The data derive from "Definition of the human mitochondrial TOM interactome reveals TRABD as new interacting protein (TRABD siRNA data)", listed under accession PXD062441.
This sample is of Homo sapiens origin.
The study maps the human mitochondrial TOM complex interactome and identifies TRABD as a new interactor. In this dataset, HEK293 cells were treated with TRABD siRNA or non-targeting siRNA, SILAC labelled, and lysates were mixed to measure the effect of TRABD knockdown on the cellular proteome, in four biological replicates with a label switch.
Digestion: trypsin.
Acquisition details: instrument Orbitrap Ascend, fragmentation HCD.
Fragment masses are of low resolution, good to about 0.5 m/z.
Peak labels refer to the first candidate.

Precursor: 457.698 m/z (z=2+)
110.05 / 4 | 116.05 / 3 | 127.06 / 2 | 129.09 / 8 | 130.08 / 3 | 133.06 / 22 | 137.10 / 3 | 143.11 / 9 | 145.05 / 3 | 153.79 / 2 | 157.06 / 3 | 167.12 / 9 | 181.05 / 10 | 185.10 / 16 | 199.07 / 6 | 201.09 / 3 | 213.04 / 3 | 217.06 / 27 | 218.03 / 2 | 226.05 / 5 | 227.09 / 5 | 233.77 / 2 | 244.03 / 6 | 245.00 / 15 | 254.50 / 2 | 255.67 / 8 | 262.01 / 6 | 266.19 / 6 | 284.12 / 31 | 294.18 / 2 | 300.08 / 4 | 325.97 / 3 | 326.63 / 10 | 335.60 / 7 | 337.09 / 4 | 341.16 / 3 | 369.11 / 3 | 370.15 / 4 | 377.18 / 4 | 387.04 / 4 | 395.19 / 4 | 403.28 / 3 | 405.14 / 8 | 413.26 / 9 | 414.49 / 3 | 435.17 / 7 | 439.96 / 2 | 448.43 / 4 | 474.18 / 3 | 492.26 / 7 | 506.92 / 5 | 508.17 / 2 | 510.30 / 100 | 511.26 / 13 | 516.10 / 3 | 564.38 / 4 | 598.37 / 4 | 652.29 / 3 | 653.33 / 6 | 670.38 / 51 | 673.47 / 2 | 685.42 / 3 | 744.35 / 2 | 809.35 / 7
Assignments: y1 +R(+10.01) 185.10, y2 +V 284.12, y3 +E 413.26, y4 +P 510.30, y4++ 255.67, y5 +C(+57.02) 670.38, b2 +DE 245.00, b3 +C(+57.02) 405.14, y1-H2O 167.12, y2-H2O 266.19, y3-H2O 395.19, y4-H2O 492.26, y5-H2O 652.29, y5-NH3 653.33, y5-H2O++ 326.63, b2-H2O 227.09, b3-H2O 387.04, a2 217.06, a3 377.18, a4 474.18, y4 M+1 511.26
Possible peptides:
1. DEC(+57.02)PEVR(+10.01) (0.99)
Share of listed intensity explained: 64% | Cleavages seen: 5 of 6 | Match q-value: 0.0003 | Neutral mass: 913.381 Da